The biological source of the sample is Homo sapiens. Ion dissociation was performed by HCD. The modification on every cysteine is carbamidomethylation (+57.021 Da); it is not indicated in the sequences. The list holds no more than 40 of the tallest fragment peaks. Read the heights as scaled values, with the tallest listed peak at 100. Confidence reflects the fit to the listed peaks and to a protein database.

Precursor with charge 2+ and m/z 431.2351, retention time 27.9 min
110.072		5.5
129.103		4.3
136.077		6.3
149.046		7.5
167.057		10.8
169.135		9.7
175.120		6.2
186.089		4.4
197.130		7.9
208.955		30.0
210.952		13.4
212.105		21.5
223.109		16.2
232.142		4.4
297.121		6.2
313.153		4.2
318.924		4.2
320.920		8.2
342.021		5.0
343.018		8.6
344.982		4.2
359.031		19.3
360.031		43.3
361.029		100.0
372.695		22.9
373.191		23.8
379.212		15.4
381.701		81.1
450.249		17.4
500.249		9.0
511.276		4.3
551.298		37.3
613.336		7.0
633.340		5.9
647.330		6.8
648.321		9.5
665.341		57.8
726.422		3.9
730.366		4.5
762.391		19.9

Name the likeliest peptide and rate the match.
1. VPNTAFGR: 99%

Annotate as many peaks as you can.
175.120 y1, 232.142 y2, 379.212 y3, 450.249 y4, 551.298 y5, 665.341 y6, 762.391 y7, 381.701 y7++, 197.130 b2, 647.330 y6-H2O, 648.321 y6-NH3, 372.695 y7-H2O++, 373.191 y7-NH3++, 169.135 a2, 212.105 internal-PN, 313.153 internal-PNT

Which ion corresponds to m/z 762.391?
m/z 762.391 is y7: the last 7 residues (PNTAFGR), charge 1+.